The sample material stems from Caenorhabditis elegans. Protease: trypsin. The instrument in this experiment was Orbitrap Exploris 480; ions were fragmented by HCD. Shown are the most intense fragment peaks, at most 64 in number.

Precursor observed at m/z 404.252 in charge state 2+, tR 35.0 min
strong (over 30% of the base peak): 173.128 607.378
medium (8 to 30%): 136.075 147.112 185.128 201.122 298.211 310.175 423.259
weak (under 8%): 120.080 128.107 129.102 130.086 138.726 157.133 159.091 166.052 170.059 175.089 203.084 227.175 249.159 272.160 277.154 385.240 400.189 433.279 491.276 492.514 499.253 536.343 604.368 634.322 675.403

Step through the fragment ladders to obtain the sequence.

The neutral mass calculated from the precursor m/z 404.252 and charge 2+ is 806.489 Da.

y fragments, read from the C-terminus, starting with one water and one proton (19.018):
y1 147.112: +128.094 = K
y2 310.175: +163.063 = Y
y3 423.259: +113.084 = L/I
y4 536.343: +113.084 = L/I
y5 607.378: +71.035 = A
The whole peptide (MH+) lies 200.12 above the last y ion, matching possibly L/I + S, or T + V

b-ion series, N-terminus onward, starting at 1.007 (a proton):
b2 201.122: +200.115 = possibly L/I + S, or T + V
b3 272.160: +71.038 = A
b4 385.240: +113.080 = L/I
Step from the last b ion to MH+ less water: 404.25 = a gap, not read here

Combined: <gap 200.115>ALLYK. These steps give only the mass of each gap. Each L may be isoleucine.

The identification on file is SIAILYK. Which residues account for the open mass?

200.115: SI, 200.116 by calculation
Whole peptide: calculated 806.490 Da, measured 806.489.

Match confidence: confident, 99%
Fragment matches: 173.13 = a2, 607.38 = y5, 310.18 = y2, 298.21 = internal-IAI, 201.12 = b2, 423.26 = y3, 136.08 = immonium Y, 147.11 = y1, 185.13 = internal-IA, 536.34 = y4, 129.10 = y1-18, 157.13 = internal-IA-28, 130.09 = y1-17, 272.16 = b3, 227.18 = internal-IL, 249.16 = internal-LY-28, 277.15 = internal-LY, 385.24 = b4